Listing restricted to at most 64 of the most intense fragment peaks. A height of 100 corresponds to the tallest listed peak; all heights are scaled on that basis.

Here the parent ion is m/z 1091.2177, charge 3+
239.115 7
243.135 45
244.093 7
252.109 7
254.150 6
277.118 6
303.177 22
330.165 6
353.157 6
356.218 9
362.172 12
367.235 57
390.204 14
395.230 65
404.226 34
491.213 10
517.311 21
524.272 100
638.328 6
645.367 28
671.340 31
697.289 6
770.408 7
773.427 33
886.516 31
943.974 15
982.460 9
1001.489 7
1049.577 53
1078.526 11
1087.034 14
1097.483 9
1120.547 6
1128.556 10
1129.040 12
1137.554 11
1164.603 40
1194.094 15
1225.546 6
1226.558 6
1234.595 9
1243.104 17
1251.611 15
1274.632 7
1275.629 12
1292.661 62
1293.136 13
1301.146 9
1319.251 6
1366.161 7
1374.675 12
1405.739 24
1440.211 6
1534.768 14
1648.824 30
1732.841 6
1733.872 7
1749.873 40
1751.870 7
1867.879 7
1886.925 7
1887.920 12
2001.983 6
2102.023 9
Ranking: {"[Gln->pyro-Glu]-QGLLEFVDITATNHTNEIQDYLQQLTGAR": "99%"}
Elemental formula: C143H223N39O49
Theoretical neutral mass: 3270.6157 Da
Explained intensity: 90%
Bond coverage: 22 of 28
Source protein: Glutaredoxin-1 (GLRX, P35754)
Residues the ladder does not order: Q1-L4, T12-N13, G27-R29
Fragment ions:
m/z 524.272: b5
m/z 395.230: b4
m/z 1292.661: y11
m/z 367.235: a4
m/z 1049.577: y9
m/z 243.135: internal LE
m/z 1164.603: y10
m/z 1749.873: y15
m/z 404.226: y4
m/z 773.427: y7
m/z 886.516: y8
m/z 671.340: b6
m/z 1648.824: y14
m/z 645.367: y6
m/z 1405.739: y12
m/z 303.177: y3
m/z 517.311: y5
m/z 1243.104: y22-NH3++
m/z 943.974: y16++
m/z 1251.611: y22++
m/z 1194.094: y21++
m/z 1087.034: y19++
m/z 1534.768: y13
m/z 390.204: internal LEF
m/z 1887.920: y16 iso1
m/z 1374.675: y24++
m/z 362.172: internal FVD
m/z 1275.629: y11-NH3
m/z 1129.040: y20-NH3++
m/z 1137.554: y20++
m/z 1078.526: y19-NH3++
m/z 1128.556: y20-H2O++
m/z 491.213: internal EFVD
m/z 2102.023: y18
m/z 356.218: internal LLE
m/z 1301.146: y23++
m/z 239.115: internal HT
m/z 1366.161: y24-NH3++
m/z 1886.925: y16
m/z 770.408: b7
m/z 1274.632: y11-H2O
m/z 244.093: internal NE
m/z 252.109: internal NH
m/z 1732.841: y15-NH3
m/z 254.150: a3
m/z 277.118: internal EF
m/z 330.165: internal DIT
m/z 353.157: internal TNH
m/z 638.328: y11-NH3++

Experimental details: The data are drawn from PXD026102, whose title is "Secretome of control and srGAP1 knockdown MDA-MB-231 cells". The sample material stems from Homo sapiens. Sample conditions: strain: MDA-MB-231; material: conditioned medium (secretome); health: breast cancer; time: 48 h conditioning. Protein digestion was performed with trypsin. Mass spectrometer: Q Exactive HF.